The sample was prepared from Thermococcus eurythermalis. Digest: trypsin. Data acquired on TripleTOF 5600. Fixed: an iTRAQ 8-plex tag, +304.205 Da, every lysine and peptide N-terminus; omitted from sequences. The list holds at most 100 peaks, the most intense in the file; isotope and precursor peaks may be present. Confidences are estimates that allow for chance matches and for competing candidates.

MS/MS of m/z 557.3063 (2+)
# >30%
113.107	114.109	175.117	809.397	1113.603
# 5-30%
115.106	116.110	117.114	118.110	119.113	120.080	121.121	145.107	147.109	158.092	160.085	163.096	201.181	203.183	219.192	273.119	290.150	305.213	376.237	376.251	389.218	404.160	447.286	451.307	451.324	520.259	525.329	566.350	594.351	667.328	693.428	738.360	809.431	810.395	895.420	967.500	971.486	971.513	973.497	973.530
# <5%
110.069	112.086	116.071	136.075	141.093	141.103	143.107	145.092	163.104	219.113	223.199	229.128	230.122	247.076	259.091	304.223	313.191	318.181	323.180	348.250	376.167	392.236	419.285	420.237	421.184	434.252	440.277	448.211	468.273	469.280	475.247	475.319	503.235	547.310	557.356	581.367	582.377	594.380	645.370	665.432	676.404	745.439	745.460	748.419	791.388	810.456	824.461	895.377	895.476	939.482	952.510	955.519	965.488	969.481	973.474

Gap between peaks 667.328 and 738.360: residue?
Difference 71.032, in line with alanine (A) (residue mass 71.037).

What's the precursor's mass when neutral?
With 1.00728 as the proton mass, (m/z − 1.00728) × 2 = 1112.598 Da.

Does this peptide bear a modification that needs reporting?
Nope.

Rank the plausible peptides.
{"AAFVMDR": "90%"}

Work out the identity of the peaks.
112.086 = imm. R-NH3; 113.107 = reporter ion; 114.109 = reporter ion; 115.106 = reporter ion; 116.110 = reporter ion; 117.114 = reporter ion; 118.110 = reporter ion; 119.113 = reporter ion; 121.121 = reporter ion; 158.092 = y1-NH3; 175.117 = y1; 273.119 = y2-NH3; 290.150 = y2; 305.213 = cleaved tag; 318.181 = AFV internal; 348.250 = a1; 376.251 = b1; 404.160 = y3-NH3; 419.285 = a2; 421.184 = y3; 447.286 = b2; 503.235 = y4-NH3; 520.259 = y4; 566.350 = a3; 594.351 = b3; 665.432 = a4; 667.328 = y5; 693.428 = b4; 738.360 = y6; 824.461 = b5; 939.482 = b6; 1113.603 = parent

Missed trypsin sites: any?
Zero missed sites.

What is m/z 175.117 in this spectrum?
m/z 175.117 is identified as y1, representing the last residue (R), charge 1+.